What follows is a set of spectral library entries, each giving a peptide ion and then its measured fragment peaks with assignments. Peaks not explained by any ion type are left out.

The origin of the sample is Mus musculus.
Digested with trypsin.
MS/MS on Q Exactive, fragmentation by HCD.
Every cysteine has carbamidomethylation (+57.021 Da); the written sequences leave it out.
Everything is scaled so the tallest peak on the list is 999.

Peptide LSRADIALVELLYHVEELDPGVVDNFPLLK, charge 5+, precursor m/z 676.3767
mz: 254.15, int: 145 (int PGV);
mz: 260.20, int: 141 (y2);
mz: 270.11, int: 122 (int DPG);
mz: 324.23, int: 62 (int PLL);
mz: 364.21, int: 68 (b7++);
mz: 420.75, int: 73 (b8++);
mz: 468.25, int: 85 (int PGVVD);
mz: 470.34, int: 525 (y4);
mz: 473.27, int: 106 (y8++);
mz: 534.81, int: 139 (b10++);
mz: 543.29, int: 242 (b5);
mz: 591.35, int: 87 (b11++);
mz: 599.85, int: 353 (y11++);
mz: 617.40, int: 184 (y5);
mz: 656.37, int: 208 (b6);
mz: 727.41, int: 879 (b7);
mz: 731.45, int: 403 (y6);
mz: 797.95, int: 91 (b14++);
mz: 840.50, int: 739 (b8);
mz: 846.47, int: 999 (y7);
mz: 912.01, int: 158 (b16++);
mz: 912.51, int: 206 (b16++ M+1);
mz: 928.52, int: 60 (y8-NH3);
mz: 939.57, int: 130 (b9);
mz: 945.54, int: 808 (y8);
mz: 976.53, int: 357 (b17++);
mz: 1033.07, int: 177 (b18++);
mz: 1044.61, int: 69 (y9);
mz: 1068.61, int: 191 (b10);
mz: 1081.58, int: 65 (b19-H2O++);
mz: 1082.08, int: 127 (b19-H2O++ M+1);
mz: 1090.59, int: 732 (b19++);
mz: 1101.64, int: 118 (y10);
mz: 1167.63, int: 262 (b21++);
mz: 1181.68, int: 76 (b11);
mz: 1198.69, int: 151 (y11);
mz: 1457.84, int: 76 (b13)
Assignment confidence: 0.99

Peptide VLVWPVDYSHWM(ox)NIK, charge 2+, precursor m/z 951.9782
mz: 136.08, int: 44 (Imm-Y);
mz: 147.11, int: 116 (y1);
mz: 159.09, int: 376 (Imm-W);
mz: 185.17, int: 333 (a2);
mz: 197.13, int: 50 (int PV);
mz: 213.16, int: 999 (b2);
mz: 258.16, int: 107 (int VW-CO);
mz: 286.16, int: 138 (int VW);
mz: 312.15, int: 88 (int PVD);
mz: 312.23, int: 622 (b3);
mz: 399.24, int: 102 (int LVW);
mz: 470.31, int: 137 (a4);
mz: 498.31, int: 186 (b4);
mz: 671.34, int: 193 (y11-CH4SO++);
mz: 703.33, int: 517 (y11++);
mz: 707.36, int: 93 (y5);
mz: 764.37, int: 114 (y12-CH4SO++);
mz: 764.88, int: 141 (y12-CH4SO++ M+1);
mz: 787.86, int: 120 (y12-NH3++);
mz: 796.37, int: 474 (y12++);
mz: 844.42, int: 46 (y6);
mz: 931.45, int: 103 (y7);
mz: 1094.51, int: 119 (y8);
mz: 1209.55, int: 49 (y9);
mz: 1308.61, int: 55 (y10);
mz: 1341.66, int: 432 (y11-CH4SO);
mz: 1405.66, int: 971 (y11);
mz: 1591.74, int: 148 (y12)
Assignment confidence: 0.90

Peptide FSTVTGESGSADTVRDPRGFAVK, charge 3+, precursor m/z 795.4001
mz: 173.13, int: 115 (int TV-CO);
mz: 183.11, int: 23 (int TV-H2O);
mz: 201.12, int: 66 (int TV);
mz: 207.11, int: 96 (a2);
mz: 217.10, int: 90 (b2-H2O);
mz: 235.11, int: 85 (b2);
mz: 302.17, int: 23 (int TVT);
mz: 318.15, int: 380 (b3-H2O);
mz: 336.16, int: 74 (b3);
mz: 371.20, int: 34 (int VRD);
mz: 387.73, int: 198 (y7++);
mz: 407.23, int: 56 (a4);
mz: 417.21, int: 105 (b4-H2O);
mz: 435.22, int: 27 (b4);
mz: 472.25, int: 33 (int DTVR);
mz: 518.26, int: 35 (b5-H2O);
mz: 536.27, int: 23 (b5);
mz: 623.36, int: 92 (y11++);
mz: 628.35, int: 38 (int PRGFAV);
mz: 717.37, int: 39 (y21+++);
mz: 759.91, int: 24 (y14++);
mz: 774.46, int: 800 (y7);
mz: 788.42, int: 91 (y15++);
mz: 831.93, int: 208 (y16++);
mz: 896.46, int: 97 (y17++);
mz: 915.96, int: 27 (y18-H2O++);
mz: 916.46, int: 34 (y18-NH3++);
mz: 924.97, int: 600 (y18++);
mz: 966.49, int: 63 (y19-H2O++);
mz: 975.49, int: 999 (y19++);
mz: 1025.02, int: 250 (y20++);
mz: 1119.06, int: 83 (y22++);
mz: 1610.73, int: 56 (b16)
Assignment confidence: 0.99